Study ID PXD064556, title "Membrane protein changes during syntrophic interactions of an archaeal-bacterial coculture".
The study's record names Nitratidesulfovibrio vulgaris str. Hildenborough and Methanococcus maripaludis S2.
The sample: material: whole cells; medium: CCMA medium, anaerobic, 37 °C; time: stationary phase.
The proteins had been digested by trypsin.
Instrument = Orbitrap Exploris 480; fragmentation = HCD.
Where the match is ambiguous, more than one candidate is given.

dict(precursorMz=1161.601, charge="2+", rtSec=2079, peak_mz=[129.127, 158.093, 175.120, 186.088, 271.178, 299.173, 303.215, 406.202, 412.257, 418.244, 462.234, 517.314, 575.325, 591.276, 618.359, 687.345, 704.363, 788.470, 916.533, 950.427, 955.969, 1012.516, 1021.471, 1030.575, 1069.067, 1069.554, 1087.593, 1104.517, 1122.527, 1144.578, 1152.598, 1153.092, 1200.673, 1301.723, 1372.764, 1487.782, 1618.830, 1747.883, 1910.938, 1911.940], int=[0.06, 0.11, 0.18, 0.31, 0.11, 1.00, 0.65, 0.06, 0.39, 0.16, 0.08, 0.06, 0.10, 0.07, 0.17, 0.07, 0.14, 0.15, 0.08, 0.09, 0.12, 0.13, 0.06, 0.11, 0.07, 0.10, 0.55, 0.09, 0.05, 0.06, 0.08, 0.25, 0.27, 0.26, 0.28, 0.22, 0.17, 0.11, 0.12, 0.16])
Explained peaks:
| m/z | ion |
|---|---|
| 175.120 | y1+ |
| 303.215 | y2+ |
| 418.244 | y3+ |
| 517.314 | y4+ |
| 618.359 | y5+ |
| 788.470 | y7+ |
| 916.533 | y8+ |
| 1030.575 | y9+ |
| 1087.593 | y10+ |
| 1200.673 | y11+ |
| 1301.723 | y12+ |
| 1372.764 | y13+ |
| 1487.782 | y14+ |
| 1618.830 | y15+ |
| 1747.883 | y16+ |
| 1910.938 | y17+ |
| 955.969 | y17++ |
| 1012.516 | y18++ |
| 1069.067 | y19++ |
| 186.088 | b2+ |
| 299.173 | b3+ |
| 412.257 | b4+ |
| 575.325 | b5+ |
| 704.363 | b6+ |
| 950.427 | b8+ |
| 1021.471 | b9+ |
| 1122.527 | b10+ |
| 687.345 | b6-NH3+ |
| 1104.517 | b10-H2O+ |
| 158.093 | a2+ |
| 271.178 | a3+ |
| 1152.598 | prec-H2O++ |
| 1153.092 | prec-NH3++ |
| 406.202 | internal IYE |
| 1911.940 | y17+ 13C |
Match: NAIIYEMDATLGNQGLTVDKR [near certain]
Monoisotopic mass: 2321.1685 Da
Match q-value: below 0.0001
Source protein: DNA-directed RNA polymerase subunit Rpo1C (rpo1C, Q6LXI7)
Position in protein: 277-297
Stretches of unproven order: N1-A2, G15-L16